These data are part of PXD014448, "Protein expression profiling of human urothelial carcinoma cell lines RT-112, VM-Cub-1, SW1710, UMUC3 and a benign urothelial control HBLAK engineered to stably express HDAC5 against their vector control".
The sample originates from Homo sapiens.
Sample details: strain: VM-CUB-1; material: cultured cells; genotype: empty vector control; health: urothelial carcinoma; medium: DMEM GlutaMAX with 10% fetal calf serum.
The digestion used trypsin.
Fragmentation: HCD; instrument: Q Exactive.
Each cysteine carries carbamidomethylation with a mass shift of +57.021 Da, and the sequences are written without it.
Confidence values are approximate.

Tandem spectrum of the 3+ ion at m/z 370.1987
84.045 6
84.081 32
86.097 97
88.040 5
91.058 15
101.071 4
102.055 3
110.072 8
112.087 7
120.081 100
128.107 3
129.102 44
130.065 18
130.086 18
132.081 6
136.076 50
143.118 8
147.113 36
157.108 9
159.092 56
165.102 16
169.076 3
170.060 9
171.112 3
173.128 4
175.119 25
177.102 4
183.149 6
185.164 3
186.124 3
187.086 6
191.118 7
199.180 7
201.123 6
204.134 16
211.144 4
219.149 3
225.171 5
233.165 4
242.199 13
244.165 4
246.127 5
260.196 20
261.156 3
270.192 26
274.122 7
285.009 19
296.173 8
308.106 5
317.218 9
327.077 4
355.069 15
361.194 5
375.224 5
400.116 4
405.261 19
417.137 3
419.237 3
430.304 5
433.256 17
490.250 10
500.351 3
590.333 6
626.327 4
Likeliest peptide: RLYWDDLK (near certain)
Modifications: none
Formula: C52H77N13O14
Mass error: +2.7 ppm
Share of listed intensity explained: 52%
Measured neutral mass: 1107.574 Da
Peak annotations:
- 84.08: immonium K-17
- 86.10: immonium L/I
- 88.04: immonium D
- 112.09: immonium R-17
- 129.10: y1-18
- 130.09: y1-17
- 136.08: immonium Y
- 147.11: y1
- 159.09: immonium W
- 242.20: a2
- 260.20: y2
- 270.19: b2
- 375.22: y3
- 405.26: a3
- 417.14: WDD internal
- 433.26: b3
- 490.25: y4